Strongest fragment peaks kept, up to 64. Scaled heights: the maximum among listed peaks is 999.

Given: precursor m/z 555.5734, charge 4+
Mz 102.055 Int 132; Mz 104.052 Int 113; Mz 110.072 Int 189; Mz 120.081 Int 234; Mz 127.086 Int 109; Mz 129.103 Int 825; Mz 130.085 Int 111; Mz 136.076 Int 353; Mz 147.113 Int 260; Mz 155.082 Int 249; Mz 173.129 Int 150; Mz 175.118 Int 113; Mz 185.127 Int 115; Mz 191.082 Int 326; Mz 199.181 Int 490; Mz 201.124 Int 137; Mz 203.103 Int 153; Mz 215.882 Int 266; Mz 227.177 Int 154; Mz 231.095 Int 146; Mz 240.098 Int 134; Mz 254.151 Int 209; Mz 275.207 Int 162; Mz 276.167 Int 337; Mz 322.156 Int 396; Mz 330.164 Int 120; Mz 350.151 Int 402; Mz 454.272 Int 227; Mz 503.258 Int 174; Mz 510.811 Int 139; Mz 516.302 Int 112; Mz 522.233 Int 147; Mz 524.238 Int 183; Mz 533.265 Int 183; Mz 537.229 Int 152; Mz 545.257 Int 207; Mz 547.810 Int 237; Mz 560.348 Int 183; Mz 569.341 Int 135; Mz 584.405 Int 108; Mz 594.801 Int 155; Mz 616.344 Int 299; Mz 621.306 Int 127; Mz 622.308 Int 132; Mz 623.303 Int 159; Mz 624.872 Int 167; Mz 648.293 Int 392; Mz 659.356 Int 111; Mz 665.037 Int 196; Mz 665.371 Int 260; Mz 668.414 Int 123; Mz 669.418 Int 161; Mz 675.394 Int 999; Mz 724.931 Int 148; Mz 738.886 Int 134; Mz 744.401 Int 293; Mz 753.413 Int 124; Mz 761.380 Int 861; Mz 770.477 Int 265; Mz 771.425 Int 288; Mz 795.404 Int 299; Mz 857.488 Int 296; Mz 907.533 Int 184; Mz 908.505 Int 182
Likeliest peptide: LIKEGETVTEVIHGEPVIKK (confidence 99%)
Calculated mass: 2218.2573 Da; Precursor error: +3.2 ppm; Share of listed intensity explained: 38%; Bonds covered: 11 of 19; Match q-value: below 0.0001; Protein match: Periostin (Postn, Q62009); Protein positions: 715-734; Protein's organism: Mus musculus; Measured neutral mass: 2218.264 Da; Order not fixed by the main ion series: K3-T7, G14-E15, P16-I18
Assignments: imm. E 102.06 | imm. H 110.07 | y1-H2O 129.10 | y1-NH3 130.09 | y1 147.11 | a2 199.18 | b2 227.18 | y2 275.21 | internal ETV 330.16 | y8++ 454.27 | y9++ 510.81 | y10++ 560.35 | y5 584.41 | y11++ 624.87 | y18+++ 665.04 | y18+++ isotope 665.37 | y12++ 675.39 | y13++ 724.93 | b7-H2O 753.41 | y7 770.48 | b7 771.43 | y8 907.53

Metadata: Species: Mus musculus. Sample details: genotype: wild type; health: healthy. Proteins were cut into peptides with trypsin. Spectra were acquired by HCD fragmentation; the instrument was Q Exactive HF-X.